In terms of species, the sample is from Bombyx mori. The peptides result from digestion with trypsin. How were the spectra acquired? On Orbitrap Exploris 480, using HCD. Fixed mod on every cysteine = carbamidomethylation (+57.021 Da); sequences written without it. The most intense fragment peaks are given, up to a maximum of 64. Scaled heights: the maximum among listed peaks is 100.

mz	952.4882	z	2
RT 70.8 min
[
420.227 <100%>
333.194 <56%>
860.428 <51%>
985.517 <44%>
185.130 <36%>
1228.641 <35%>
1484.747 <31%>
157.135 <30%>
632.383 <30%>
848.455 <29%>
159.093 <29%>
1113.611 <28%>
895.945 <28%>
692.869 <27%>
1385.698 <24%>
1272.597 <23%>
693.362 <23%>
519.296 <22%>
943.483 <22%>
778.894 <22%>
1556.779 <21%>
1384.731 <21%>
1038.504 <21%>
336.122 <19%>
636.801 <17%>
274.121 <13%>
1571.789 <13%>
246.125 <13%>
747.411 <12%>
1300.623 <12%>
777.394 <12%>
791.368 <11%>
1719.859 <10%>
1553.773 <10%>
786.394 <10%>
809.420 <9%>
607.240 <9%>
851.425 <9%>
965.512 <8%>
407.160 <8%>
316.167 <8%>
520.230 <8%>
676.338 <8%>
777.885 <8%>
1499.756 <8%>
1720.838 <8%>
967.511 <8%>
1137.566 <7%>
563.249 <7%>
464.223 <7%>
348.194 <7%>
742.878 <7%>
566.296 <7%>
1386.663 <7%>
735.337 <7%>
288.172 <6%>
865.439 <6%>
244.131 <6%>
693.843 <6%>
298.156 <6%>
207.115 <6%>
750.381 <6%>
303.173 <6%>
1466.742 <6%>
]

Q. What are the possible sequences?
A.
  IAYGDGVDKHTDLVSWK: 99%

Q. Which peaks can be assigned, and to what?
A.
* 333.194 = y2
* 420.227 = y3
* 519.296 = y4
* 632.383 = y5
* 747.411 = y6
* 848.455 = y7
* 985.517 = y8
* 1113.611 = y9
* 1228.641 = y10
* 1384.731 = y12
* 692.869 = y12^2
* 1499.756 = y13
* 750.381 = y13^2
* 1556.779 = y14
* 778.894 = y14^2
* 1719.859 = y15
* 860.428 = y15^2
* 895.945 = y16^2
* 185.130 = b2
* 348.194 = b3
* 676.338 = b7
* 791.368 = b8
* 1272.597 = b12
* 636.801 = b12^2
* 1484.747 = b14
* 742.878 = b14^2
* 1571.789 = b15
* 786.394 = b15^2
* 316.167 = y2-17
* 967.511 = y8-18
* 851.425 = y15-18^2
* 1038.504 = b10-18
* 1466.742 = b14-18
* 1553.773 = b15-18
* 777.394 = b15-18^2
* 777.885 = b15-17^2
* 157.135 = a2
* 943.483 = p-18^2
* 244.131 = internal DK
* 246.125 = internal SW-28
* 274.121 = internal SW
* 336.122 = internal YGD
* 407.160 = internal AYGD
* 159.093 = imm W

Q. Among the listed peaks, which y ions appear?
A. y2, y3, y4, y5, y6, y7, y8, y9, y10, y12, y13, y14, y15 and y16.